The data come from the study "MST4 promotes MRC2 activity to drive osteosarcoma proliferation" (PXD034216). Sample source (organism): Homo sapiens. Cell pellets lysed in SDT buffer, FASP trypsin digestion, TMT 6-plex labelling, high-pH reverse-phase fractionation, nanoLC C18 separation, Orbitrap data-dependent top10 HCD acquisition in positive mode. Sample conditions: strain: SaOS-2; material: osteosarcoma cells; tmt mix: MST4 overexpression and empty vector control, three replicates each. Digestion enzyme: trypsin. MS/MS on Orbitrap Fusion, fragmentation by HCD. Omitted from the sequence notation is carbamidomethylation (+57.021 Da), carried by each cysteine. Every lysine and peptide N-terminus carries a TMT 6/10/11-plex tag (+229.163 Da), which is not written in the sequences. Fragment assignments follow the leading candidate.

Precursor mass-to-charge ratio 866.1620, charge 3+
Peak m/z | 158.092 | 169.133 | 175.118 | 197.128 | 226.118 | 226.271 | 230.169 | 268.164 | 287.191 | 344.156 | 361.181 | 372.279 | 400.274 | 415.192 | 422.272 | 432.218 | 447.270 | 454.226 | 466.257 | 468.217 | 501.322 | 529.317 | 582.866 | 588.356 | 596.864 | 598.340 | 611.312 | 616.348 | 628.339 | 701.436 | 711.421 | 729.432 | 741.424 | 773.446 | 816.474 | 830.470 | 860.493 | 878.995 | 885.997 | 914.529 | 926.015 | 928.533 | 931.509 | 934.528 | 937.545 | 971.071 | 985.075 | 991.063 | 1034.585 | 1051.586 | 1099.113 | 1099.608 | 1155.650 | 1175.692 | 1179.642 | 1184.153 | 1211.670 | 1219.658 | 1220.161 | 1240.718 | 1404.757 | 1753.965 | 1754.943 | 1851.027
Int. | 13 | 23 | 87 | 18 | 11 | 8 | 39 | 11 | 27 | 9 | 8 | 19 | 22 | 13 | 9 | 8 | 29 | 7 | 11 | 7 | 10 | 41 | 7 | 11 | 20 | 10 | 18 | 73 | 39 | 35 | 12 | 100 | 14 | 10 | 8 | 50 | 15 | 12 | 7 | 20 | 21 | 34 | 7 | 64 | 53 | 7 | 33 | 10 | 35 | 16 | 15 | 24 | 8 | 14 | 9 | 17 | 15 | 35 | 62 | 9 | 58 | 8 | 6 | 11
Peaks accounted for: y_1 +R = 175.118 | y_3 +GE = 361.181 | y_4 +A = 432.218 | y_6 +PV = 628.339 | y_7 +L = 741.424 | y_9 +PV = 937.545 | y_10 +N = 1051.586 | y_11 +Q = 1179.642 | y_13 +PQ = 1404.757 | y_16^2 +PLR = 885.997 | y_17^2 +P = 934.528 | y_18^2 +L = 991.063 | y_19^2 +S = 1034.585 | y_20^2 +E = 1099.113 | y_21^2 +L = 1155.650 | b_1 +G = 287.191 | b_2 +L = 400.274 | b_3 +E = 529.317 | b_4 +S = 616.348 | b_5 +L = 729.432 | b_9^2 = 596.864 | b_12^2 +PQQ = 773.446 | b_13^2 +N = 830.470 | b_14^2 +P = 878.995 | b_15^2 +V = 928.533 | b_16^2 +L = 985.075 | y_1-NH3 = 158.092 | y_3-NH3 = 344.156 | y_4-NH3 = 415.192 | y_6-NH3 = 611.312 | y_16-NH3 = 1753.965 | y_17-NH3 = 1851.027 | y_17-NH3^2 = 926.015 | b_4-H2O = 598.340 | b_5-H2O = 711.421 | b_9-NH3 = 1175.692 | b_9-NH3^2 = 588.356 | a_2 = 372.279 | a_3 = 501.322 | a_5 = 701.436 | precursor-NH3^3 = 860.493 | internal PV-CO = 169.133 | internal PV = 197.128 | internal PQ = 226.118 | internal PVA = 268.164 | internal PVAGE = 454.226 | internal PQQN = 468.217 | intact tag = 230.169 | y_20^2 M+1 = 1099.608
Best candidate: GLESLPPLRPQQNPVLPVAGER 99%
PTMs: only the fixed ones | Elemental formula: C113[13C]4H195N32[15N]O33 | Matched intensity: 83% | Bonds covered: 16 of 21 | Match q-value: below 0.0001 | Protein: Methionine--tRNA ligase, cytoplasmic (MARS1, P56192) | Position in protein: 243-264 | Organism: Homo sapiens | Observed mass: 2595.464 Da